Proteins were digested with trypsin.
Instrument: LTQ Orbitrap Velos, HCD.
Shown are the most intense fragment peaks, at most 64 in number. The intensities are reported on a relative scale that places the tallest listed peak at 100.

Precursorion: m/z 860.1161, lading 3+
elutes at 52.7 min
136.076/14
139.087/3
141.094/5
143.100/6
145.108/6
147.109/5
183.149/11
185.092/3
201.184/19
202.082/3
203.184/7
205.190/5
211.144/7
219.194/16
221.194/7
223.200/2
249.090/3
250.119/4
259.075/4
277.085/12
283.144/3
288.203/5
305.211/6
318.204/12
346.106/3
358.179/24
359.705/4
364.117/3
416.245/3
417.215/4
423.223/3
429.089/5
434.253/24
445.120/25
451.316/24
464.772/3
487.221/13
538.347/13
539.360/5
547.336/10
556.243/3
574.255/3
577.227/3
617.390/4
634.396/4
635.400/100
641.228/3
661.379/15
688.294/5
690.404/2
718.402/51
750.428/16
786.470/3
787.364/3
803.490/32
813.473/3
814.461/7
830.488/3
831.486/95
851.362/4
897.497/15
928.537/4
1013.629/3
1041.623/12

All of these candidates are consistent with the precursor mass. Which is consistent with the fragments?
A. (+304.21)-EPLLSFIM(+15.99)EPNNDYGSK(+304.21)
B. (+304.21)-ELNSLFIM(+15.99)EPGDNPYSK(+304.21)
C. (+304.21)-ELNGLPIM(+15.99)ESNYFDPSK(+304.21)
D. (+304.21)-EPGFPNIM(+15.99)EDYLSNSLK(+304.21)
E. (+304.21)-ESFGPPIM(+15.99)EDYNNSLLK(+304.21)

(C)
Matched b and y ion counts: 3 for A, 5 for B, 13 for C, 2 for D and 2 for E.

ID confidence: 0.99
Fragment matches: y1 at 451.32, y2 at 538.35, y3 at 635.40, y3++ at 318.20, y4 at 750.43, y5 at 897.50, b1 at 434.25, b2 at 547.34, b3 at 661.38, b4 at 718.40, b5 at 831.49, b6 at 928.54, b7 at 1041.62, y3-H2O at 617.39, b5-H2O at 813.47, b5-NH3 at 814.46, a4 at 690.40, a5 at 803.49, a7 at 1013.63, LP-CO internal at 183.15, PS internal at 185.09, SN internal at 202.08, LP internal at 211.14, M(+15.99)E-CO internal at 249.09, M(+15.99)E-H2O internal at 259.08, M(+15.99)E internal at 277.09, M(+15.99)ES-H2O internal at 346.11, PIM(+15.99) internal at 358.18, M(+15.99)ES internal at 364.12, PIM(+15.99)E internal at 487.22, PIM(+15.99)ES internal at 574.26, PIM(+15.99)ESN internal at 688.29, Y immonium at 136.08, tag ion at 305.21